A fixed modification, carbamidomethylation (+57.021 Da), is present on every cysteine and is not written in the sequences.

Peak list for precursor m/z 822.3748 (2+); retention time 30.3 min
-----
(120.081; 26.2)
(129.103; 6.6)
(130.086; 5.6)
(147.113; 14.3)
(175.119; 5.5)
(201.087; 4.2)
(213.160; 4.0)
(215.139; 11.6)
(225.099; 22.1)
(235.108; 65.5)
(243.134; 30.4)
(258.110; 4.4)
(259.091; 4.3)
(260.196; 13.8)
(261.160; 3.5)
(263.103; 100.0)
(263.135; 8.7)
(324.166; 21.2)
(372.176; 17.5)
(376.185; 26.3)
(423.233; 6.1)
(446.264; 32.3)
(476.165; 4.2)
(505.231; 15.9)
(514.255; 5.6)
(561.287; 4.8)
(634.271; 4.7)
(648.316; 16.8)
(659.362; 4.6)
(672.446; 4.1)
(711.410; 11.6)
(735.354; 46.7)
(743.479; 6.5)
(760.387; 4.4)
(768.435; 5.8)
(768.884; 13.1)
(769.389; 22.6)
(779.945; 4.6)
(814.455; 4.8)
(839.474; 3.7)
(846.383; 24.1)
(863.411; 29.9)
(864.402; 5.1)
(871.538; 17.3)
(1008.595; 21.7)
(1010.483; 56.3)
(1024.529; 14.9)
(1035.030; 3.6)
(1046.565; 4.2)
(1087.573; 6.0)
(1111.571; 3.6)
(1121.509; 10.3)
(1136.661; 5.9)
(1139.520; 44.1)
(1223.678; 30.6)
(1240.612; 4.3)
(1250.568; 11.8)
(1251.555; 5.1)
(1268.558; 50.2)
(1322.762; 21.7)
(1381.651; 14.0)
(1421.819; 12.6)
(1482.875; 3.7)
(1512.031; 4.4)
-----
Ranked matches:
1. DFLEEFQSSDGEIK (99%)
Molecular formula: C72H106N16O28 | Matched intensity: 67% | Source protein: DNA replication licensing factor MCM6 (MCM6, Q14566) | Location: 32-45 | Precursor neutral mass: 1642.735 Da
Explained peaks:
147.113: y1
260.196: y2
446.264: y4
561.287: y5
648.316: y6
735.354: y7
863.411: y8
1010.483: y9
1139.520: y10
1268.558: y11
1381.651: y12
263.103: b2
376.185: b3
505.231: b4
634.271: b5
129.103: y1-H2O
130.086: y1-NH3
846.383: y8-NH3
1121.509: y10-H2O
1250.568: y11-H2O
235.108: a2
215.139: internal LE-CO
243.134: internal LE
259.091: internal EE
261.160: internal FL
372.176: internal LEE
120.081: Imm-F

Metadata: The biological material was derived from Homo sapiens. Sample conditions: run type: fraction series; strain: Hep3B; material: cells; health: hepatocellular carcinoma; method: Q Exactive, data-dependent LC-MS/MS; fraction: fraction 21. Frag. method: HCD.